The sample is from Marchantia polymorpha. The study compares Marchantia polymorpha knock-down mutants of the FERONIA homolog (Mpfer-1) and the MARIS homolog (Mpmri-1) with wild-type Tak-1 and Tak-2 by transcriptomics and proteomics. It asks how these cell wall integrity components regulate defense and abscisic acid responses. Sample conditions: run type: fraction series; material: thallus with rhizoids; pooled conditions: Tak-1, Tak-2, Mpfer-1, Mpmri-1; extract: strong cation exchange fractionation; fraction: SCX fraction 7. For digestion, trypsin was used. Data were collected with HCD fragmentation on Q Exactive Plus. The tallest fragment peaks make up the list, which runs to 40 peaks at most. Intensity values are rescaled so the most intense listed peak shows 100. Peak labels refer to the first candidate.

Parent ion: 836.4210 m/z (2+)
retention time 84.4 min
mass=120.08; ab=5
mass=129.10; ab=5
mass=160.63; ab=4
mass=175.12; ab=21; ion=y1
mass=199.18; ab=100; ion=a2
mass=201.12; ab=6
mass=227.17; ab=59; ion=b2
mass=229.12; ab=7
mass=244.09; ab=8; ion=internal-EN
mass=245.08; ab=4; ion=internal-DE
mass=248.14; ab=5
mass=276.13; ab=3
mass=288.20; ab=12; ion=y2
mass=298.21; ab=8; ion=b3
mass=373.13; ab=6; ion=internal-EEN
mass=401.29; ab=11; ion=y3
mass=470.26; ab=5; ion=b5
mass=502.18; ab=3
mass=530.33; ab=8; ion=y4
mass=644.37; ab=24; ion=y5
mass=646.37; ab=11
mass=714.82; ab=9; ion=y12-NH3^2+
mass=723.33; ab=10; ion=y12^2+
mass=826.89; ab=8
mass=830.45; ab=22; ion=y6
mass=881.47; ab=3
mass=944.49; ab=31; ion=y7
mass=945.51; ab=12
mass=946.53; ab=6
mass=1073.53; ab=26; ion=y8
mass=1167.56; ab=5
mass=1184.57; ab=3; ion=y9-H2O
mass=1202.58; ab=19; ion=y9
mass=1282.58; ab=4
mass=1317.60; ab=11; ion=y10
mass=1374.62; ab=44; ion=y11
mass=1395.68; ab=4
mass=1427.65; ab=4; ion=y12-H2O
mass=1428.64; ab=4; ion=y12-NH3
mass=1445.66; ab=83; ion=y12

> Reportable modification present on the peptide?
Negative.

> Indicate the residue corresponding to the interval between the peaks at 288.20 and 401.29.
Here the gap is 113.09, a match for leucine or isoleucine (L/I) with its residue mass of 113.08.

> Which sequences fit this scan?
LIAGDEENWNELLR
Est. probability: 0.99
Close rivals: none found

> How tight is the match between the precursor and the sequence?
From the calculated m/z, 836.4205, an error of +0.6 ppm follows.

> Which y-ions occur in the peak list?
y1, y2, y3, y4, y5, y6, y7, y8, y9, y10, y11 and y12.